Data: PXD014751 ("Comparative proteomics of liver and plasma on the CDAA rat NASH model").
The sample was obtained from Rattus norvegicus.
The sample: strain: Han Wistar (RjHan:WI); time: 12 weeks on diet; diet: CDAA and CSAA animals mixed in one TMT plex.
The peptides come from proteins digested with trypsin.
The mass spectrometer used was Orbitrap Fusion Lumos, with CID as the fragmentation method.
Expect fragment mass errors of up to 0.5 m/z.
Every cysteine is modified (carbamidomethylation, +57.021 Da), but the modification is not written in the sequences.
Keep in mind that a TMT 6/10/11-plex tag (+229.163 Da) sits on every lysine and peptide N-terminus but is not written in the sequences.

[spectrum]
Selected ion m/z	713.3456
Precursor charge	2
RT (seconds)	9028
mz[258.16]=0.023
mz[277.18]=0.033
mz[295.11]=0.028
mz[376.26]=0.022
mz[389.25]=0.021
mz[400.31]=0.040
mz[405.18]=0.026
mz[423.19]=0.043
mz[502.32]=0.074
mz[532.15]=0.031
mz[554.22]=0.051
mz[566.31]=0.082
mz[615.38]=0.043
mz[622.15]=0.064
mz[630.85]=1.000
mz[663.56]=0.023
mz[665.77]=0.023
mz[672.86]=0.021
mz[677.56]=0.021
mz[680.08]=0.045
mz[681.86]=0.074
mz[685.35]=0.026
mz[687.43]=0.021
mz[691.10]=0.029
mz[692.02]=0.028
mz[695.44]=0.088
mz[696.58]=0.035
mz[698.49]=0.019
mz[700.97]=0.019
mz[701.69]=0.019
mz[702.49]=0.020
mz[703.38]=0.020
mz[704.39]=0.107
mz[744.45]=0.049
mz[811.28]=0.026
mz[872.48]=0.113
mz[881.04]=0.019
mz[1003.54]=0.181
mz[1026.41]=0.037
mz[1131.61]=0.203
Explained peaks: 295.11 y2 +EF, 423.19 y3 +Q, 554.22 y4 +M, 811.28 y6 +EQ, 1026.41 y8 +SQ, 400.31 b2 +GI, 615.38 b4 +SQ, 744.45 b5 +E, 872.48 b6 +Q, 1003.54 b7 +M, 1131.61 b8 +Q, 277.18 y2-H2O, 405.18 y3-H2O, 704.39 precursor-H2O²⁺
Candidate sequences:
* GISQEQMQEF	very high, 99%
Molecular formula: C58[13C]4H97N14[15N]O21S
Theoretical neutral mass: 1424.6809 Da
Precursor mass error: -3.0 ppm
Matched intensity: 34%
Backbone bonds with an ion: 6 of 9
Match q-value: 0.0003
Precursor neutral mass: 1424.677 Da